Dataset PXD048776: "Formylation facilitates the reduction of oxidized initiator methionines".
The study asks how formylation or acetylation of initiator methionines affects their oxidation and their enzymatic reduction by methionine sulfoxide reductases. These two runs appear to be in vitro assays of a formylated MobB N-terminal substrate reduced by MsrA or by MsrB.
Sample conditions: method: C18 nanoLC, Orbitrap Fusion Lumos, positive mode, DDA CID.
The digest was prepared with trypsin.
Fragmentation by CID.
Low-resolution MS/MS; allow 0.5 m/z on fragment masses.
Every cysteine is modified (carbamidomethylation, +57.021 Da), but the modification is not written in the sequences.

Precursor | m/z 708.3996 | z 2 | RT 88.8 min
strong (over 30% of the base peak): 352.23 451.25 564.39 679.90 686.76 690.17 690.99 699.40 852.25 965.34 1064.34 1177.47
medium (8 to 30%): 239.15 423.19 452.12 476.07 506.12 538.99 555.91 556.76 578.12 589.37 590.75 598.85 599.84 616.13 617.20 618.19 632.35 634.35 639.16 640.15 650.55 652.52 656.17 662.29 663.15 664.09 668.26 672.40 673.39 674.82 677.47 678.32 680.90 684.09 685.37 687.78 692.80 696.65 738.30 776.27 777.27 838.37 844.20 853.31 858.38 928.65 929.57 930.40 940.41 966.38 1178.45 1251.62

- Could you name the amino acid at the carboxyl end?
  Lysine, written K.

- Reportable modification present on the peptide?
  Yes, as follows: an acetaldehyde adduct on the N-terminus.

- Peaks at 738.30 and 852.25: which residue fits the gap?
  Observed 113.95, residue mass 114.04, matched to asparagine (N).

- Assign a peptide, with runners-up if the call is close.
  [Delta:H(2)C(2)]-LVLVLNCGSSSLK, highly likely, 85%

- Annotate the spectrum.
  239.15 -> b2 | 352.23 -> b3 | 423.19 -> a4 | 451.25 -> b4 | 452.12 -> b4 M+1 | 564.39 -> b5 | 578.12 -> y6 | 589.37 -> y11(2+) | 678.32 -> b6 | 699.40 -> precursor-H2O(2+) | 738.30 -> y7 | 838.37 -> b7 | 852.25 -> y8 | 853.31 -> y8 M+1 | 965.34 -> y9 | 966.38 -> y9 M+1 | 1064.34 -> y10 | 1177.47 -> y11 | 1178.45 -> y11 M+1 | 1251.62 -> b12-H2O